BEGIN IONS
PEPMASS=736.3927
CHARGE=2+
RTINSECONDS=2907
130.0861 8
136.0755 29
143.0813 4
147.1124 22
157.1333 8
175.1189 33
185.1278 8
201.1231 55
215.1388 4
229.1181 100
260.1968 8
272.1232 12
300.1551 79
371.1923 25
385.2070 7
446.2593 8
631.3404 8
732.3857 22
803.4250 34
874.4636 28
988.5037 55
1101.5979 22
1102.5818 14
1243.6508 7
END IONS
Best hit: VEAALNAATNAADLK, probability 0.99
Modifications: none
Monoisotopic mass: 1470.7678 Da
Intensity explained: 86%
Cleavages seen: 11 of 14
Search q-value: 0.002
Precursor neutral mass: 1470.771 Da
Assignments:
- b2, 229.12
- b3, 300.16
- y10, 988.50
- a2, 201.12
- y8, 803.43
- y9, 874.46
- b4, 371.19
- y1, 147.11
- y11, 1101.60
- y7, 732.39
- internal EAA, 272.12
- y1-NH3, 130.09
- y4, 446.26
- internal AL-CO, 157.13
- y2, 260.20
- internal AL, 185.13
- y6, 631.34
- internal EAAL, 385.21
- internal AA, 143.08

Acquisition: Enzyme: trypsin. Instrument of acquisition: Q Exactive.